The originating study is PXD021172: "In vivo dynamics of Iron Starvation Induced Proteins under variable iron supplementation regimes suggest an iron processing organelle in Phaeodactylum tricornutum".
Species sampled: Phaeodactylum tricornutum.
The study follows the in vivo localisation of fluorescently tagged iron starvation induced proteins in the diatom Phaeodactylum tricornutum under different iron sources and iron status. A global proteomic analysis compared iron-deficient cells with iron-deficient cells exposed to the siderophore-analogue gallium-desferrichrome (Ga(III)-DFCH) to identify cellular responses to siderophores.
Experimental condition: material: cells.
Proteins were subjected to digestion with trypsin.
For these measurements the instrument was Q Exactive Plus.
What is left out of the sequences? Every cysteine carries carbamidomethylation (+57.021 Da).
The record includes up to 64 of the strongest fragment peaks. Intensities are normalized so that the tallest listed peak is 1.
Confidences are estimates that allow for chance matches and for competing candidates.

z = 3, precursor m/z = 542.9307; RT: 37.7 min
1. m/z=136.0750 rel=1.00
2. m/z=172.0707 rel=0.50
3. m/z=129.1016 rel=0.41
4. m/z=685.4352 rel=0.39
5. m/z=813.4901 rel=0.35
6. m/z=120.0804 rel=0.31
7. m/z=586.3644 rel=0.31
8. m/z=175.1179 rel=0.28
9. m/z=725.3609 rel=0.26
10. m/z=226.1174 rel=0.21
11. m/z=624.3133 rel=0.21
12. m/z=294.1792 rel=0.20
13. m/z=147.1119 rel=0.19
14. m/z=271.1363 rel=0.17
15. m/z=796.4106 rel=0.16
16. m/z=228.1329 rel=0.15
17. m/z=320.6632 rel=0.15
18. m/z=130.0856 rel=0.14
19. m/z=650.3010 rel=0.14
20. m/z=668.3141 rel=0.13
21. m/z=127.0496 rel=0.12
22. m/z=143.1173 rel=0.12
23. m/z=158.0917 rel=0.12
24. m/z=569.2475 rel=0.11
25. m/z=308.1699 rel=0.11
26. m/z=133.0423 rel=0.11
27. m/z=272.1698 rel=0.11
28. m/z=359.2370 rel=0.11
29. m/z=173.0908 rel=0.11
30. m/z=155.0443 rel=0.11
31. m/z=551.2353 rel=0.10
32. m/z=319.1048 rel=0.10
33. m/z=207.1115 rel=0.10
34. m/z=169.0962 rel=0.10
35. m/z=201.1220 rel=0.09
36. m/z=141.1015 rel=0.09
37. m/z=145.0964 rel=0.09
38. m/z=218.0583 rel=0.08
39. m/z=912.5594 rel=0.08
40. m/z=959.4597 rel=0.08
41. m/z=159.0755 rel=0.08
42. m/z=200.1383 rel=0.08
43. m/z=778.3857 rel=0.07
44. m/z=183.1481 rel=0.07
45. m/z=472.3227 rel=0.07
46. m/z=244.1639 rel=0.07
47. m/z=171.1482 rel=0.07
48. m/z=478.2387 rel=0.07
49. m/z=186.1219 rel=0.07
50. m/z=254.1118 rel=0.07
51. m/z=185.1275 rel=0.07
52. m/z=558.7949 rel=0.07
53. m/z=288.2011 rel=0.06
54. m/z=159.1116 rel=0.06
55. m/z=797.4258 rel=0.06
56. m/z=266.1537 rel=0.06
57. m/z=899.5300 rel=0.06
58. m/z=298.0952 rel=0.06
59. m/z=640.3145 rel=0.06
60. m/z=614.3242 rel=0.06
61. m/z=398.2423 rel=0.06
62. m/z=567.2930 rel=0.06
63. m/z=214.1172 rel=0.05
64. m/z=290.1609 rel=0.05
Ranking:
* GIHCTVYATGCIFK - near certain
Molecular formula: C72H111N19O20S2
Calculated mass: 1625.7694 Da
Mass error: +0.5 ppm
Backbone bonds with an ion: 8 of 13
Protein match: RmlD-like substrate binding domain-containing protein (PHATRDRAFT_23281, B7GAV2)
Location: 95-108
Neutral mass: 1625.770 Da
Order taken from the database: G1-H3, C4-T5, Y7-A8, C11-I12
Peak annotations:
147.1119  y1
294.1792  y2
567.2930  y4
624.3133  y5
725.3609  y6
959.4597  y8
308.1699  b3
569.2475  b5
668.3141  b6
129.1016  y1-18
130.0856  y1-17
778.3857  y7-18
290.1609  b3-18
551.2353  b5-18
650.3010  b6-18
143.1173  a2
319.1048  internal TGC
120.0804  F immonium
133.0423  C(cam) immonium
136.0750  Y immonium